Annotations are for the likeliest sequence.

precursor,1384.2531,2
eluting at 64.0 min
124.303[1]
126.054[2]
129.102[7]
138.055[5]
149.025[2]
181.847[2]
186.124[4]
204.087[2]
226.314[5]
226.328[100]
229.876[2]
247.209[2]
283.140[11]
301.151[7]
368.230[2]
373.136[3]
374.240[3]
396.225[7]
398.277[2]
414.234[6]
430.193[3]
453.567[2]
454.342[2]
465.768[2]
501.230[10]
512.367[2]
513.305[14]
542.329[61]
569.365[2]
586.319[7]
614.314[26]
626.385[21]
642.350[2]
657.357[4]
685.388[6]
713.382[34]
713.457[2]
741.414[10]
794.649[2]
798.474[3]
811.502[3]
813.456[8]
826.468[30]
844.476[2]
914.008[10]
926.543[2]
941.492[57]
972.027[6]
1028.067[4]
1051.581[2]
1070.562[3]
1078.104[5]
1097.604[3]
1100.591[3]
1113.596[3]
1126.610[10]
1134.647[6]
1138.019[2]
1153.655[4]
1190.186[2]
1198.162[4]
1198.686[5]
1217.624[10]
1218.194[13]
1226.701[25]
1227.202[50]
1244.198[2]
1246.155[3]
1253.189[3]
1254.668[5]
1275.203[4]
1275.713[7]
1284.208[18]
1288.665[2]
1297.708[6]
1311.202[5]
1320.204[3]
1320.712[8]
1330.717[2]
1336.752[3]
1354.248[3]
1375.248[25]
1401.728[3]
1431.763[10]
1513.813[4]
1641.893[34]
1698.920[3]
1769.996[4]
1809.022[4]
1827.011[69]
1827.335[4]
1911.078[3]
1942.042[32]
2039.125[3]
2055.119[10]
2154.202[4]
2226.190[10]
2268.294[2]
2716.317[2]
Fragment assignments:
  586.319 a7
  614.314 b7
  685.388 a8
  713.382 b8
  798.474 a9
  826.468 b9
  1028.067 y22 2+
  1198.162 y26 2+
  1275.203 y28-H2O 2+
  1275.713 y28-NH3 2+
  1284.208 y28 2+
  1288.665 b29-NH3 2+
  1311.202 y29-NH3 2+
  1375.248 prec-H2O 2+
  1513.813 b15
  1942.042 y21
  2055.119 y22
  2154.202 y23
First choice: EAATAVAVLLWAM(+15.99)VARAGGAGAGAAAGVLR - 50%

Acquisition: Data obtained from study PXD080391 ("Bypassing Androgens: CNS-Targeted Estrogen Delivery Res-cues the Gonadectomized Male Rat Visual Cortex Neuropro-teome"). The sample was taken from Rattus norvegicus. Visual cortex homogenized in 8 M urea, reduced, alkylated, trypsin digested, C18 cleanup; nanoLC on PepMap Neo C18 with Orbitrap Exploris 480, positive mode, DDA (90 min gradient) and DIA (60 min, variable 8 m/z windows). Conditions of this sample: strain: Brown Norway; material: visual cortex; treatment: orchiectomy. Digestion protease: trypsin. Instrument of acquisition: Orbitrap Exploris 480.